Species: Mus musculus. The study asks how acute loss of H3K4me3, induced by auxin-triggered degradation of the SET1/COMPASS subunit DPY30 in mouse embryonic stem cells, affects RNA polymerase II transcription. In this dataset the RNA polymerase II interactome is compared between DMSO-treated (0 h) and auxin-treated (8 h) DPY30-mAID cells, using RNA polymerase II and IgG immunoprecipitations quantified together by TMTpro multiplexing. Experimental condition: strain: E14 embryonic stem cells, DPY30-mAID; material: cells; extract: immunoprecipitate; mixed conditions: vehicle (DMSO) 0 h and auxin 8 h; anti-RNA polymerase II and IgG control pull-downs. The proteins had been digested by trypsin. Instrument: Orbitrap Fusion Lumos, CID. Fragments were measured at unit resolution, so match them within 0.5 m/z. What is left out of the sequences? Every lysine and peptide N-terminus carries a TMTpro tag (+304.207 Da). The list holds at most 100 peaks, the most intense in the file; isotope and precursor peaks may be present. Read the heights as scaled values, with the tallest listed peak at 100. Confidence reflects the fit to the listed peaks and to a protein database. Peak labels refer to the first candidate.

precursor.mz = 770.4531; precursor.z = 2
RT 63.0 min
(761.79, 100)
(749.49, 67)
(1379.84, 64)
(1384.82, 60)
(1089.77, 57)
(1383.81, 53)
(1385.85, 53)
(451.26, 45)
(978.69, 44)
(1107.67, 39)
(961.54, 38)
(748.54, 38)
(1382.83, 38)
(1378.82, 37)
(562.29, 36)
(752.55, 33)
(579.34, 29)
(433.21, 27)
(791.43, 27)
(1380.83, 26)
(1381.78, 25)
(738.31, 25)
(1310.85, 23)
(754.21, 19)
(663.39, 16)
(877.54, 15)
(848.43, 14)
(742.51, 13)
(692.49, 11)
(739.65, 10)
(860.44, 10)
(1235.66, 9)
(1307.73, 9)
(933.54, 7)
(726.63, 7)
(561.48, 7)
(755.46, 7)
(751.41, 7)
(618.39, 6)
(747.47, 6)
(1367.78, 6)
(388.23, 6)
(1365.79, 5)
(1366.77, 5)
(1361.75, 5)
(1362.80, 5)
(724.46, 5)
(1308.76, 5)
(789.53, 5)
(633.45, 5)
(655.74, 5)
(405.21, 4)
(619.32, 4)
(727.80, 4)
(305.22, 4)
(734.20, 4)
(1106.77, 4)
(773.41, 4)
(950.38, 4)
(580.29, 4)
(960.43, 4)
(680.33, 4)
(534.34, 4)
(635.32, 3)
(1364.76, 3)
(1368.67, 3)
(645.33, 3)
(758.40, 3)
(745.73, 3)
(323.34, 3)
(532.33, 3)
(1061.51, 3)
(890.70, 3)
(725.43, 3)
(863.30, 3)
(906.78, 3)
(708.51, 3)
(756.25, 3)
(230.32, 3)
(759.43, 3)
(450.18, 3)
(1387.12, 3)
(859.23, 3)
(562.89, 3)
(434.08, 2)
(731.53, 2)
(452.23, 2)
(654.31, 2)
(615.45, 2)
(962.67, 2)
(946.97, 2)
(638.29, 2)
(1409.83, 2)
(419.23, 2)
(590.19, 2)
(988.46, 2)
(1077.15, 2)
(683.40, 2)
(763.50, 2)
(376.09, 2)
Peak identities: 405.21 (a1), 433.21 (b1), 434.08 (b1 13C), 451.26 (y1), 452.23 (y1 13C), 534.34 (a2), 562.29 (b2), 579.34 (y2), 580.29 (y2 13C), 635.32 (a3), 645.33 (b3-H2O), 663.39 (b3), 692.49 (y3), 731.53 (y4-H2O), 749.49 (y4), 761.79 (precursor-H2O++), 773.41 (b4-H2O), 791.43 (b4), 848.43 (b5), 860.44 (y5-NH3), 877.54 (y5), 933.54 (a6), 961.54 (b6), 962.67 (b6 13C), 978.69 (y6), 1107.67 (y7)
Rank 1: QETQGLQK
ID confidence: almost certain, 99%
PTMs: only the fixed ones; Monoisotopic mass: 1538.8914 Da; Precursor error: +0.2 ppm; Intensity explained: 41%; Bond coverage: 7 of 7; From protein: Structural maintenance of chromosomes protein 4 (Smc4, Q8CG47); Location: 467-474; Measured neutral mass: 1538.892 Da; Order not shown by the fragments: none